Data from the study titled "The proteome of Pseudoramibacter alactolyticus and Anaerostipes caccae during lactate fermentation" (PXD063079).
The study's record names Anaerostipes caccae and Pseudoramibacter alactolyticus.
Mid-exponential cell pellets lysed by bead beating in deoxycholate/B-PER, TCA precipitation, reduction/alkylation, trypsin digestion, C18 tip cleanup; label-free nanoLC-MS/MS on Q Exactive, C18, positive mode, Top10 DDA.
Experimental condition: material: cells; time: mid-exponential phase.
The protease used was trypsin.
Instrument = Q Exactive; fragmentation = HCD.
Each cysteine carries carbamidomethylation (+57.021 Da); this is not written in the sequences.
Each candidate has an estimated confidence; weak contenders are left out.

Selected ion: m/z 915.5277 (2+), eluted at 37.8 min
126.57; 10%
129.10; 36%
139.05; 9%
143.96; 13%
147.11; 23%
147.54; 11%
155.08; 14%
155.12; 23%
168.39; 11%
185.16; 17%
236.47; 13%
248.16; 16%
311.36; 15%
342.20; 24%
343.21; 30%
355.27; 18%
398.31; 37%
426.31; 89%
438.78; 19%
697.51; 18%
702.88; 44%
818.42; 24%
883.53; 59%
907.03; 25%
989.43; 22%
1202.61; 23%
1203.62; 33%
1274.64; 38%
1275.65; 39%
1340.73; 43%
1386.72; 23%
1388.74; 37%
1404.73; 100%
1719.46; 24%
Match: KLLAPGTDAIKDM(ox)VITK (90%)
Modified residues: oxidation on M13
Precursor mass error: +4.2 ppm
Share of listed intensity explained: 45%
Bond coverage: 4 of 16
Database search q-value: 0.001
Precursor neutral mass: 1829.041 Da
Residues the ladder does not order: K1-L3, P5-I15
Peak labels: {"y_1-H2O": 129.10, "y_1": 147.11, "y_2": 248.16, "b_3": 355.27, "a_4": 398.31, "b_4": 426.31, "y_13 2+": 702.88, "precursor-CH4SO 2+": 883.53, "y_13-H2O": 1386.72, "y_13": 1404.73}